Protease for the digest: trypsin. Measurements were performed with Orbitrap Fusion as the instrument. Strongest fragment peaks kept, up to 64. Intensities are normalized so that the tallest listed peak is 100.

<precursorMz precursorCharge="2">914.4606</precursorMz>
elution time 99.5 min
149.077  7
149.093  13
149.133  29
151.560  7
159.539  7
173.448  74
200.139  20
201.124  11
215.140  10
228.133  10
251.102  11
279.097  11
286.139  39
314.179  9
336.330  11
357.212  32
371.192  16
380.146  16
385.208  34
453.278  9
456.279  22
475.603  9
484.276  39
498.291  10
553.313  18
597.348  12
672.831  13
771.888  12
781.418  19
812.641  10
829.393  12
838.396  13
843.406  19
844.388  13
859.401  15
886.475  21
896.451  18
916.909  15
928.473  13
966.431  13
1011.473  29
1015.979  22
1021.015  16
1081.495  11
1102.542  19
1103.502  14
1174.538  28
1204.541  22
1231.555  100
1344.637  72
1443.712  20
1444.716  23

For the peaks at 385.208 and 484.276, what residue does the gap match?
With a residue mass of 99.068, valine (V) matches the gap of 99.068.

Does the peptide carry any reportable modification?
None.

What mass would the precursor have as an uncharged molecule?
1826.907 Da, from (m/z − 1.00728) × 2.

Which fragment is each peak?
  1231.555 y10
  1344.637 y11
  484.276 b5
  286.139 b3
  385.208 b4
  357.212 a4
  1011.473 y8
  1174.538 y9
  1444.716 y12 13C
  456.279 a5
  1443.712 y12
  781.418 y6
  553.313 y4
  896.451 y7
  371.192 internal-GDVV
  672.831 y11^2
  771.888 y13^2
  279.097 internal-YD
  251.102 internal-SY

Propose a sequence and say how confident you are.
LGDVVLGYDDLDSYRK (very strong, 99%)

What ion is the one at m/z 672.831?
The peak at m/z 672.831 is y11^2: the last 11 residues (LGYDDLDSYRK), charge 2+.

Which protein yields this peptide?
Aldose 1-epimerase (WMQ36_16215, A0ABV1D7Y7, Enterocloster hominis), residues 51 to 66.

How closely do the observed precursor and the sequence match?
Calculated m/z: 914.4598; error: +0.9 ppm.

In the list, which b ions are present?
b3, b4 and b5.